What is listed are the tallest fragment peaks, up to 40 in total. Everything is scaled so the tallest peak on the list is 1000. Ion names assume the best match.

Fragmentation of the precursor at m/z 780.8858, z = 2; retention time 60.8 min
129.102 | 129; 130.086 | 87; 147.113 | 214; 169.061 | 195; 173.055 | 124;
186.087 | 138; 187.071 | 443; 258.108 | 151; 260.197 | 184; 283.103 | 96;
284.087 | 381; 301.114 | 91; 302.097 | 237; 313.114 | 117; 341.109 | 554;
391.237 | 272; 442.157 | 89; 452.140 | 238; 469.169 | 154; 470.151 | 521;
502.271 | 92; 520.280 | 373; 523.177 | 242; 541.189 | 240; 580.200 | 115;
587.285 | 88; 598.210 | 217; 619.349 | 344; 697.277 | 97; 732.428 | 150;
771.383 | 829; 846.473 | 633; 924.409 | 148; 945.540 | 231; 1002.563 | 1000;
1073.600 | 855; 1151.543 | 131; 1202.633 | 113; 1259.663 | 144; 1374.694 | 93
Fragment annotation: 129.102 -> y1-H2O; 130.086 -> y1-NH3; 147.113 -> y1; 169.061 -> b2-NH3; 173.055 -> int. GD; 186.087 -> b2; 187.071 -> int. GE; 258.108 -> int. GEA; 260.197 -> y2; 283.103 -> b3-H2O; 284.087 -> b3-NH3; 301.114 -> b3; 302.097 -> int. DGE; 341.109 -> b4-NH3; 391.237 -> y3; 469.169 -> b5-H2O; 470.151 -> b5-NH3; 502.271 -> y4-H2O; 520.280 -> y4; 541.189 -> b6-NH3; 598.210 -> b7-NH3; 619.349 -> y5; 697.277 -> b8-NH3; 732.428 -> y6; 771.383 -> precursor-H2O 2+; 846.473 -> y7; 924.409 -> b10-NH3; 945.540 -> y8; 1002.563 -> y9; 1073.600 -> y10; 1202.633 -> y11; 1259.663 -> y12; 1374.694 -> y13
Suggested sequence: QGDGEAGVNIVEMLK selected as M+1 (highly likely)
Modifications: none
Formula: C65H110N18O24S
Intensity explained: 90%
Bond coverage: 13 of 14
Species: Homo sapiens
Order taken from the database: Q1-G2

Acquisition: The sample was prepared from Homo sapiens. Protease for the digest: trypsin. The spectra were recorded with HCD fragmentation.